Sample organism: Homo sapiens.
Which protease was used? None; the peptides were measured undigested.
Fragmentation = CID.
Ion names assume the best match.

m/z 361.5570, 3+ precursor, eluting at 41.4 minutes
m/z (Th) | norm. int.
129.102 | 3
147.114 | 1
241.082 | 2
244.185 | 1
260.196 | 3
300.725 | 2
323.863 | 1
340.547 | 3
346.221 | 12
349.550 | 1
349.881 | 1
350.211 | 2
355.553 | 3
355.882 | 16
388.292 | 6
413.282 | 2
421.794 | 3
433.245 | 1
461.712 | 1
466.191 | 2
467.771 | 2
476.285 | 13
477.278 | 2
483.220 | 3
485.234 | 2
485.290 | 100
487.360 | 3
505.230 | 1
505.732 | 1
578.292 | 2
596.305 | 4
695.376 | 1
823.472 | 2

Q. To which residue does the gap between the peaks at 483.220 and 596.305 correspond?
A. The observed gap, 113.085, agrees with the residue mass of leucine or isoleucine (L/I), 113.084.

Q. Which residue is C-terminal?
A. Leucine or isoleucine, symbol L/I.

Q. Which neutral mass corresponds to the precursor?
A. 1081.649 Da, calculated as (m/z − 1.00728) × 3.

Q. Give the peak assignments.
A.
244.185	y4++
260.196	y2
300.725	y5++
355.553	prec-H2O+++
355.882	prec-NH3+++
466.191	b4-NH3
467.771	b8-NH3++
476.285	b8++
483.220	b4
487.360	y4
578.292	b5-H2O
596.305	b5
823.472	b7

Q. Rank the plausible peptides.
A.
1) (pyro)-QNKELKVKL, 0.95

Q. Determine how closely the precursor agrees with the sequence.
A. Against the calculated m/z of 361.5571, the error is -0.3 ppm.

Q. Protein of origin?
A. Myosin-9 (MYH9, P35579), residues 1786 to 1794.

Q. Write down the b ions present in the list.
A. b4, b5, b7 and b8.